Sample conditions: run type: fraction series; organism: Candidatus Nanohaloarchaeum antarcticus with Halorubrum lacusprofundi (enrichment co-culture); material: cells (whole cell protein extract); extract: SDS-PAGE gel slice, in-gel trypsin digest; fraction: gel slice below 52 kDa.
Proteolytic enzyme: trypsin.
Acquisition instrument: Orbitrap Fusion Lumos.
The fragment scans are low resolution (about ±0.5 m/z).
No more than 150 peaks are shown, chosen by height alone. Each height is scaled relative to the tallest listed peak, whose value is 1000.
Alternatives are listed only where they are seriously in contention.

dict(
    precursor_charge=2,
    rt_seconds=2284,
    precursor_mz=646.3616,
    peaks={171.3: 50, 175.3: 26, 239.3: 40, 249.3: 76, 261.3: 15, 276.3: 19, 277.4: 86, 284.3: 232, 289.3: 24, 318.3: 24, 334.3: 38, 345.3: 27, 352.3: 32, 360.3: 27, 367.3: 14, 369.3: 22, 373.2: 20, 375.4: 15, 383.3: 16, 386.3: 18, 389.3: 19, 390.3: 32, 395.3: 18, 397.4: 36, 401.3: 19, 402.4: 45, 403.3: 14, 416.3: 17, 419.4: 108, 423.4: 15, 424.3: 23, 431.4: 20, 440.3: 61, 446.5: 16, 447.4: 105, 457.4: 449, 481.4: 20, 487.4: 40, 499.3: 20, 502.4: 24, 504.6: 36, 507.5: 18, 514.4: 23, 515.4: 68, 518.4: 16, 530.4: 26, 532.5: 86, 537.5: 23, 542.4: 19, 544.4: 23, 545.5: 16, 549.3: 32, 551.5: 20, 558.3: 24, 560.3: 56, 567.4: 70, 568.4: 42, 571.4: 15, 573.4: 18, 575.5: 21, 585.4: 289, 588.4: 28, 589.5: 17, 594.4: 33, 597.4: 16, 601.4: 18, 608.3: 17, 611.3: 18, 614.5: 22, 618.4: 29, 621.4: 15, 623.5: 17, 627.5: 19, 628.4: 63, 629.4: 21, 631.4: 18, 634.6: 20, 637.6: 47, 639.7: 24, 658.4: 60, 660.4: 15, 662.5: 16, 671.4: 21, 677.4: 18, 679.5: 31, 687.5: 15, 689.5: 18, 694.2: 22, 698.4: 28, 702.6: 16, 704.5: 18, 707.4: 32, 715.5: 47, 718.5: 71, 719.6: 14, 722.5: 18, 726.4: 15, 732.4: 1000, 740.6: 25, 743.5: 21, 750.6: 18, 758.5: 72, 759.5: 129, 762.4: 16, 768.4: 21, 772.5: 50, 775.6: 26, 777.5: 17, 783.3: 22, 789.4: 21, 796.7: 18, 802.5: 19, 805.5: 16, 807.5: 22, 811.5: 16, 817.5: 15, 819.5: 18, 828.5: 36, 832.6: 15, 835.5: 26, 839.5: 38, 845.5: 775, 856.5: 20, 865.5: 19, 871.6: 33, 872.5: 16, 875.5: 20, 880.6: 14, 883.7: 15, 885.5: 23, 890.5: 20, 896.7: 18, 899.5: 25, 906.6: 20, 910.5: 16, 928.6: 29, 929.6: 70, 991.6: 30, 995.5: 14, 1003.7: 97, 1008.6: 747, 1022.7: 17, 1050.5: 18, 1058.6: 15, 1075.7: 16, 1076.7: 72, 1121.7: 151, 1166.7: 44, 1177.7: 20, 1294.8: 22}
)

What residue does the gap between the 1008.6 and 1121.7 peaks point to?
The distance between the peaks is 113.1, which fits the residue mass of leucine or isoleucine (L/I), 113.1.

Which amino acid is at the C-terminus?
Arginine (R).

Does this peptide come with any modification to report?
No modifications to list.

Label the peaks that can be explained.
171.3 is b2, 175.3 is y1, 284.3 is b3, 289.3 is y2, 360.3 is y3, 419.4 is a4, 440.3 is y4-NH3, 447.4 is b4, 457.4 is y4, 532.5 is a5, 560.3 is b5, 585.4 is y5, 707.4 is b6, 715.5 is y6-NH3, 732.4 is y6, 828.5 is y7-NH3, 835.5 is b7, 845.5 is y7, 991.6 is y8-NH3, 1003.7 is b9, 1008.6 is y8, 1121.7 is y9

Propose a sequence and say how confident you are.
1. GLLYLFQPANR (very high)

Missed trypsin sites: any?
None were missed.

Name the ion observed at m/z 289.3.
At m/z 289.3: y2, corresponding to the last 2 residues (NR), charge 1+.

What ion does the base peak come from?
The annotation at m/z 732.4 is y6, which stands for the last 6 residues (FQPANR), charge 1+.